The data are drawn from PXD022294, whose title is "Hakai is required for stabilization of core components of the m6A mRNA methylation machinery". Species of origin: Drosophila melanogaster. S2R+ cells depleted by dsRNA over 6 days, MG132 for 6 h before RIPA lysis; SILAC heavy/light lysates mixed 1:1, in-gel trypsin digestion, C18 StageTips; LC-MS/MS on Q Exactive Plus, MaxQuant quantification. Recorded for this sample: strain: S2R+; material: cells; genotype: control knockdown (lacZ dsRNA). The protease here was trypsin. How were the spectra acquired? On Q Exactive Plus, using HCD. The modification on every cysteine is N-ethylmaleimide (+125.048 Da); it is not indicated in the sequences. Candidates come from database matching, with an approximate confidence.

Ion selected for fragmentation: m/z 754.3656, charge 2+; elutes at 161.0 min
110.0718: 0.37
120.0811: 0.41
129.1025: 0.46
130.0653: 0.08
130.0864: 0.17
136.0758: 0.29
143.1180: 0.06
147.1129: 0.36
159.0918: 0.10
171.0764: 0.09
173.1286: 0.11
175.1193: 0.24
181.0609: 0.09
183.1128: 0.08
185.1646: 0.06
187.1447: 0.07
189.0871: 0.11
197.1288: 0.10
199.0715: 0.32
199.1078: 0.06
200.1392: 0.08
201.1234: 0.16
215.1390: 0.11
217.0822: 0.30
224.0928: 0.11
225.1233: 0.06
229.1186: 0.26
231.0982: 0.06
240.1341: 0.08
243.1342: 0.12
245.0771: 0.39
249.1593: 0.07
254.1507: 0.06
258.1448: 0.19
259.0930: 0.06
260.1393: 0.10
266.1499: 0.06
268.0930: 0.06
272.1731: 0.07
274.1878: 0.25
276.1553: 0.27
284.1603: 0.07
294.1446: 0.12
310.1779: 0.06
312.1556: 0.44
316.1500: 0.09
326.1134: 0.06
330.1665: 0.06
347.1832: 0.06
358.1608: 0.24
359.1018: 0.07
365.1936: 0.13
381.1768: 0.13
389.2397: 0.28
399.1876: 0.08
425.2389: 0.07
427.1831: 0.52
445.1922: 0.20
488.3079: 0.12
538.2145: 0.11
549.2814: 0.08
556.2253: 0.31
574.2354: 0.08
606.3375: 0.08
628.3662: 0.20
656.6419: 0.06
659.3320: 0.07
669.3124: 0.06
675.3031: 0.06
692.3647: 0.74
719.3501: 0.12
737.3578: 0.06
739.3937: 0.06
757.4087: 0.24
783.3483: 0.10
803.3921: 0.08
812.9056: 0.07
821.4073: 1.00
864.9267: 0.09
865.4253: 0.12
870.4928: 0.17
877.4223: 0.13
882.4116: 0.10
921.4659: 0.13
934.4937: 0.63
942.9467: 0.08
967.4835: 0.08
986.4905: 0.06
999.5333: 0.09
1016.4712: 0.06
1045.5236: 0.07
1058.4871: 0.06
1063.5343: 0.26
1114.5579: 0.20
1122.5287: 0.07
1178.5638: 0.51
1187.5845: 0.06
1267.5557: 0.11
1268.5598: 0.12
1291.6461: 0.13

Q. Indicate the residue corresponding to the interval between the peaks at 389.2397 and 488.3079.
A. Subtraction gives 99.0682, which matches the residue mass of valine (V) (99.0684).

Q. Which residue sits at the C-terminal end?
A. Lysine, K.

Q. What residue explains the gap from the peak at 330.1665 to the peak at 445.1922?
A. The gap equals 115.0257 and corresponds to aspartate (D), which has a residue mass of 115.0269.

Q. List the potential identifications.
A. ESLDELEGM[Oxidation]VLEK
Assignment confidence: 99%

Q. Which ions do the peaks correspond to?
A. 129.10 y1-H2O; 130.09 y1-NH3; 147.11 y1; 173.13 internal SL-CO; 183.11 internal SL-H2O; 189.09 a2; 199.07 b2-H2O; 201.12 internal SL; 215.14 internal EL-CO; 217.08 b2; 225.12 internal EL-H2O; 229.12 internal LD; 243.13 internal EL; 245.08 internal DE; 258.14 y2-H2O; 276.16 y2; 312.16 b3-H2O; 316.15 internal SLD; 330.17 b3; 358.16 internal LDE; 389.24 y3; 427.18 b4-H2O; 445.19 b4; 488.31 y4; 556.23 b5-H2O; 574.24 b5; 628.37 y6-CH4SO; 669.31 b6-H2O; 692.36 y6; 757.41 y7-CH4SO; 803.39 y7-H2O; 821.41 y7; 870.49 y8-CH4SO; 934.49 y8; 999.53 y9-CH4SO; 1045.52 y9-H2O; 1063.53 y9; 1114.56 y10-CH4SO; 1178.56 y10; 1291.65 y11